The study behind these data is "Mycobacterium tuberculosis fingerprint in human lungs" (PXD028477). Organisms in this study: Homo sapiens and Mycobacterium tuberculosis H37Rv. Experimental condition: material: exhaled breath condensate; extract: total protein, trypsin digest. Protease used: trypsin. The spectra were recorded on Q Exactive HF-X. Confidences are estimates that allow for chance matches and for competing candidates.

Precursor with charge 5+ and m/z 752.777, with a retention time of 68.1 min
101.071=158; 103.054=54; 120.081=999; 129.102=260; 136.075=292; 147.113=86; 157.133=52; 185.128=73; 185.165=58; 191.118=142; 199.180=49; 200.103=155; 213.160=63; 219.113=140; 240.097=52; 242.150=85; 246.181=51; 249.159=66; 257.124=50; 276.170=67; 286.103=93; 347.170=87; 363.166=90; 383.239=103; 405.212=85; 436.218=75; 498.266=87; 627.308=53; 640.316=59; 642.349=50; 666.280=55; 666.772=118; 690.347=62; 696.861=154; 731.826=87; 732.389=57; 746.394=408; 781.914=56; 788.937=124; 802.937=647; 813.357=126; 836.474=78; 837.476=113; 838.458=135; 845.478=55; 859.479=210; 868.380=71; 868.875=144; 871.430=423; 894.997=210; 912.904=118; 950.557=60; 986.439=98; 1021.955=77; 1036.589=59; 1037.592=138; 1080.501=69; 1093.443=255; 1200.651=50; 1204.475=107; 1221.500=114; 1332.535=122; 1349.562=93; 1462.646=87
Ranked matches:
1) FKDLGEENFKALVLIAFAQYLQQC[Cysteinyl]PFEDHVK | 0.90
PTMs: cysteinylation on C24
Monoisotopic mass: 3758.8477 Da
Explained intensity: 85%
Bonds covered: 21 of 30
Species: Homo sapiens
Order not shown by the fragments: F1-K2, D3-E6, E7-F9, K10-A11, A18-Q19, P25-F26
Assignments:
* 101.071 = imm. Q
* 120.081 = imm. F
* 129.102 = y_1-H2O
* 136.075 = imm. Y
* 147.113 = y_1
* 157.133 = internal AL-CO
* 185.128 = internal AL
* 185.165 = internal LV-CO
* 191.118 = internal AF-CO
* 200.103 = internal AQ
* 213.160 = internal LV
* 219.113 = internal AF
* 242.150 = internal LQ
* 246.181 = y_2
* 257.124 = internal QQ
* 276.170 = b_2
* 347.170 = internal FAQ
* 363.166 = internal AQY
* 383.239 = y_3
* 405.212 = internal QYL
* 436.218 = y_7 2+
* 498.266 = y_4
* 627.308 = y_5
* 640.316 = b_11 2+
* 666.280 = y_10-H2O 2+
* 666.772 = y_10-NH3 2+
* 690.347 = b_6
* 696.861 = b_12 2+
* 731.826 = y_11 2+
* 746.394 = b_13 2+
* 802.937 = b_14 2+
* 813.357 = y_12 2+
* 859.479 = b_15 2+
* 868.380 = y_13-H2O 2+
* 868.875 = y_13-NH3 2+
* 871.430 = y_7
* 894.997 = b_16 2+
* 912.904 = y_14 2+
* 986.439 = y_15 2+
* 1021.955 = y_16 2+
* 1080.501 = b_9
* 1093.443 = y_8
* 1204.475 = y_9-NH3
* 1221.500 = y_9
* 1332.535 = y_10-NH3
* 1349.562 = y_10
* 1462.646 = y_11